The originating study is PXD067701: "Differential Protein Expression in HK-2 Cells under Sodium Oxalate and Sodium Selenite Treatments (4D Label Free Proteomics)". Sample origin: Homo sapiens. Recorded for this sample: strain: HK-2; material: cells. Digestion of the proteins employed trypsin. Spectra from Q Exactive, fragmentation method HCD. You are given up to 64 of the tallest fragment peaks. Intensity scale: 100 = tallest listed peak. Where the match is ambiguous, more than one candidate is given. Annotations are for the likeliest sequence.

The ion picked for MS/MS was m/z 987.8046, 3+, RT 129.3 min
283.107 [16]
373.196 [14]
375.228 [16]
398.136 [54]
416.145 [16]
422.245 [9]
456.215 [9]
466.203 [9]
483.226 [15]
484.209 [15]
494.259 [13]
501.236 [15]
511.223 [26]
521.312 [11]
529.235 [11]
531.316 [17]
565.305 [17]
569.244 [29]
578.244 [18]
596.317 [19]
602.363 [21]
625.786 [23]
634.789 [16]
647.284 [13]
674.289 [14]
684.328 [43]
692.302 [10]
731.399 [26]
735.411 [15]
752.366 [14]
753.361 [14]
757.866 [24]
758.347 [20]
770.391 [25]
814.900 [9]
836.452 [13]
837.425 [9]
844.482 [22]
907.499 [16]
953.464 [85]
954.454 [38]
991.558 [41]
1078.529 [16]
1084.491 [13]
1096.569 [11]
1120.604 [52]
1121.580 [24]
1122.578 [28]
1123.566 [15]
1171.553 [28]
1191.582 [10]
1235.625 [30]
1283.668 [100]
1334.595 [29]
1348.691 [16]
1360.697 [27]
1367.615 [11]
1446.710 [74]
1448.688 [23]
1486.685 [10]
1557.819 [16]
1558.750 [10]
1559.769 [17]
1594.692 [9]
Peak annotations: 375.228: y3 +SIR, 953.464: y8, 1084.491: y9 +M, 1171.553: y10 +S, 1334.595: y11 +Y, 578.244: b10^2, 634.789: b11^2 +I, 1367.615: b12 +V, 684.328: b12^2, 757.866: b13^2 +F, 569.244: b10-18^2, 625.786: b11-18^2
Suggested sequence: HSHEGDYLESIVFIYSMPGYTC(+57.02)SIR
Estimated confidence: 0.90
Chemical formula: C132H193N33O41S2
Monoisotopic mass: 2960.3473 Da
Explained intensity: 23%
Bonds covered: 9 of 24
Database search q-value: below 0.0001
From protein: Twinfilin-1 (TWF1, Q12792)
Position in protein: 243-267
Taxon: Homo sapiens
Order not shown by the fragments: H1-S10, P18-C22, S23-R25